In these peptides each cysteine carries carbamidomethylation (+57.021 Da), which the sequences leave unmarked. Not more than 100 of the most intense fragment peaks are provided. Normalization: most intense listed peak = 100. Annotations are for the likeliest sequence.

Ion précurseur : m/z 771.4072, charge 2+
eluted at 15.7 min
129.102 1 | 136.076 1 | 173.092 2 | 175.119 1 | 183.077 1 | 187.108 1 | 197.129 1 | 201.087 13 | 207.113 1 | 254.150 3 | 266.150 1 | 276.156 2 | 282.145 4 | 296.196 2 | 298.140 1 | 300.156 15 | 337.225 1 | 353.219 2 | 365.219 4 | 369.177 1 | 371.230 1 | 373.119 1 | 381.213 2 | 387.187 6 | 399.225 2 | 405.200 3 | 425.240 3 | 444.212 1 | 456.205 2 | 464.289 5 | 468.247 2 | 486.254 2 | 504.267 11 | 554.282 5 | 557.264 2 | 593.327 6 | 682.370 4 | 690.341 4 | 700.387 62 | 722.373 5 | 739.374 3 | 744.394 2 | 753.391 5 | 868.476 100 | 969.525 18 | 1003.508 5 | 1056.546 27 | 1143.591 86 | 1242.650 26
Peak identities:
y8: 868.476
y11: 1143.591
y6: 700.387
y12: 1242.650
y9: 969.525
b3: 300.156
b2: 201.087
y4: 504.267
y3-H2O: 387.187
int(PAPVVE): 593.327
int(PVVEE): 554.282
int(PAPVV): 464.289
b3-H2O: 282.145
int(PAPV): 365.219
y6-H2O: 682.370
y3: 405.200
int(PVVE): 425.240
b4-H2O: 381.213
b5: 486.254
y2: 276.156
int(PVV): 296.196
b4: 399.225
a2: 173.092
b5-H2O: 468.247
a4: 371.230
b2-H2O: 183.077
int(VS): 187.108
int(PAP): 266.150
int(PV): 197.129
y1-H2O: 129.102
Proposed sequence: EAVVSSTPAPVVEEK (99%)
Theoretical neutral mass: 1540.7985 Da
Bond coverage: 10 of 14
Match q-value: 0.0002
From protein: Uncharacterized protein (PPAR00522_LOCUS2988, A0A7S0UQL8)
Location: 164-178
Measured neutral mass: 1540.800 Da
Order taken from the database: E1-A2, P8-A9, P10-V11, E14-K15

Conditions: Species of origin: Polytomella sp. SAG 198.80. Recorded for this sample: strain: SAG 198.80; material: cells; medium: HBP medium with butyrate (1 gC/L); time: exponential growth phase. Proteolytic enzyme: trypsin. Which instrument? Q Exactive HF.